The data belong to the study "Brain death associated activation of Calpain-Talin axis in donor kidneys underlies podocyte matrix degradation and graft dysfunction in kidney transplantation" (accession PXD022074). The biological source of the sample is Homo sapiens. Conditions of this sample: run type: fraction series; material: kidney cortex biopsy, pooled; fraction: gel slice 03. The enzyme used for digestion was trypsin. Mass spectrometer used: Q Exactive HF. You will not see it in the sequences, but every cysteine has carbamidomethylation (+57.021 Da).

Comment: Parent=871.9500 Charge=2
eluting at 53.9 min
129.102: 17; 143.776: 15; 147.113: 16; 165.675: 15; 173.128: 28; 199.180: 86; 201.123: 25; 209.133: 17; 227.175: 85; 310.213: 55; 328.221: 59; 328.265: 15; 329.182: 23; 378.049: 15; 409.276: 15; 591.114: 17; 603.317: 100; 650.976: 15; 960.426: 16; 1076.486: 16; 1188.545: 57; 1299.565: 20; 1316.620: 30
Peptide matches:
  IITVQLDENNPVEMK: probable, 90%
PTMs: none | Theoretical neutral mass: 1741.8920 Da | Bond coverage: 6 of 14 | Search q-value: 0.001 | Protein: Laminin subunit alpha-1 (LAMA1, P25391) | Position in protein: 2594-2608 | Species: Homo sapiens
Marked peaks: 147.113 = y1, 603.317 = y5, 1188.545 = y10, 1316.620 = y11, 227.175 = b2, 328.221 = b3, 129.102 = y1-H2O, 1299.565 = y11-NH3, 310.213 = b3-H2O, 409.276 = b4-H2O, 199.180 = a2, 173.128 = TV-CO internal, 201.123 = TV internal, 329.182 = TVQ internal